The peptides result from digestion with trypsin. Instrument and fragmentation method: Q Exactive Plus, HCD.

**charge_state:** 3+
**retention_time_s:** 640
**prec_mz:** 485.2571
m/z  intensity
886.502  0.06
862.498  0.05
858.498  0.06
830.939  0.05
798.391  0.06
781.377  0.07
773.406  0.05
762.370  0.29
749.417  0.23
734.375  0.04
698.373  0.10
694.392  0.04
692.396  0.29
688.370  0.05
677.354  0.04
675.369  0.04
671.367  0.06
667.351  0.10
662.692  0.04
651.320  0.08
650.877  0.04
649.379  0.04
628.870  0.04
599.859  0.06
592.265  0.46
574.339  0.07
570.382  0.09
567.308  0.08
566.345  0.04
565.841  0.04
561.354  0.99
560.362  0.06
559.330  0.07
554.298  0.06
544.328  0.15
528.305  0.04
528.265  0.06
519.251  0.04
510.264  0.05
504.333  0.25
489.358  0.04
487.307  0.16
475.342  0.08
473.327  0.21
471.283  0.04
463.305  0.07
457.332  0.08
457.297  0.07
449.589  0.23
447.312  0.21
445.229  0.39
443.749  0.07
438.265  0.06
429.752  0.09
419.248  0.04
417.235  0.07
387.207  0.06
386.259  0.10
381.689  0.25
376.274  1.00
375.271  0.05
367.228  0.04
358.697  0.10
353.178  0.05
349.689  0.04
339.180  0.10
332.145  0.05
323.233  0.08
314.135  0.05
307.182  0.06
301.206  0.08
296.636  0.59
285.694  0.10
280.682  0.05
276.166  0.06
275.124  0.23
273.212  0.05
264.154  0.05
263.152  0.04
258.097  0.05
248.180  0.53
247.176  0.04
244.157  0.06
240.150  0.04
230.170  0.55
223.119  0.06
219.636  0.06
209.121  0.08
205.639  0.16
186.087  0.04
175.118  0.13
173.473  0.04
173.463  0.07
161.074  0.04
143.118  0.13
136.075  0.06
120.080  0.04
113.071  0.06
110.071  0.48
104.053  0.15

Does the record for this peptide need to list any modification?
Yes, record oxidation on M5 and a TMT 6/10/11-plex tag on K11.

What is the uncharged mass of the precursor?
Take the m/z, subtract 1.00728, multiply what remains by 3, and you get 1452.749 Da.

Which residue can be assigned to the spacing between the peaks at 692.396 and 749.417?
Observed difference: 57.021. Matching residue: glycine (G). Residue mass: 57.021.

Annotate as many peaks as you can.
376.27,y1 +K[TMT6plex]
504.33,y2 +Q
561.35,y3 +G
692.40,y4 +M
749.42,y5 +G
862.50,y6 +I
275.12,b2 +HH
332.15,b3 +G
445.23,b4 +I
223.12,b4 2+
592.27,b5 +M[Oxidation]
296.64,b5 2+
353.18,b6 2+ +I
762.37,b7 +G
381.69,b7 2+
487.31,y2-NH3
244.16,y2-NH3 2+
544.33,y3-NH3
675.37,y4-NH3
314.14,b3-H2O
528.27,b5-CH4SO
698.37,b7-CH4SO
417.24,a4
734.38,a7
186.09,GQ internal
104.05,immonium M
110.07,immonium H
230.17,intact tag

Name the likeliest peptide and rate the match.
- HHGIM[Oxidation]IGMGQK[TMT6plex] | 0.99

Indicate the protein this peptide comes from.
Actin (CTHT_0062070, G0SE15, Chaetomium thermophilum), residues 40 to 50.